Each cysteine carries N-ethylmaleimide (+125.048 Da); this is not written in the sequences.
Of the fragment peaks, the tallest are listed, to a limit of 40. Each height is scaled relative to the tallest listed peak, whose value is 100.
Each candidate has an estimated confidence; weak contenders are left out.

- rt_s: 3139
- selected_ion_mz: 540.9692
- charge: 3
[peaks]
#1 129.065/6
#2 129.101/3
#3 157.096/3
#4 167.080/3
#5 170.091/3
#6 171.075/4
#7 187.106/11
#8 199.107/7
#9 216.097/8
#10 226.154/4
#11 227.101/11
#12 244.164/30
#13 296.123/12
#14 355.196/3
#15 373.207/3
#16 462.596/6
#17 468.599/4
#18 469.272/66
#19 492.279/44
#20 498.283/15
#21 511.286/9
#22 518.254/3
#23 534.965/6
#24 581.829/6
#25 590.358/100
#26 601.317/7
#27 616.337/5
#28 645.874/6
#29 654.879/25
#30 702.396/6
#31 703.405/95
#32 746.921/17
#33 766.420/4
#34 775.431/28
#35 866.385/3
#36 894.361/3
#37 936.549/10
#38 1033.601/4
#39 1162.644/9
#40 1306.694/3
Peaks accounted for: {"129.065": "b2", "129.101": "y1-H2O", "187.106": "y3(2+)", "199.107": "internal PE-CO", "216.097": "b3", "226.154": "y2-H2O", "227.101": "internal PE", "244.164": "y2", "355.196": "y3-H2O", "373.207": "y3", "469.272": "y12(3+)", "498.283": "y13(3+)", "534.965": "prec-H2O(3+)", "590.358": "y10(2+)", "601.317": "y5", "616.337": "b12-NH3(2+)", "645.874": "y11-H2O(2+)", "654.879": "y11(2+)", "703.405": "y12(2+)", "746.921": "y13(2+)", "766.420": "y14-H2O(2+)", "775.431": "y14(2+)"}
Best hit: AGSPEPIRVIVEEPK
Match probability: 99%
Molecular formula: C72H121N19O23 | Share of listed intensity explained: 78% | Bond coverage: 8 of 14 | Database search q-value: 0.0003 | Order not shown by the fragments: P6-I10, V11-E12, P14-K15

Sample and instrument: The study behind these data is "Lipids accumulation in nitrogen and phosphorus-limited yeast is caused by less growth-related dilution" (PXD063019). Species listed for the study: Yarrowia lipolytica and Rhodotorula toruloides. The sample: strain: IFO0880; material: cells; method: label-free data-dependent acquisition, Orbitrap Fusion Lumos. For digestion, trypsin was used. Precursors were fragmented using HCD.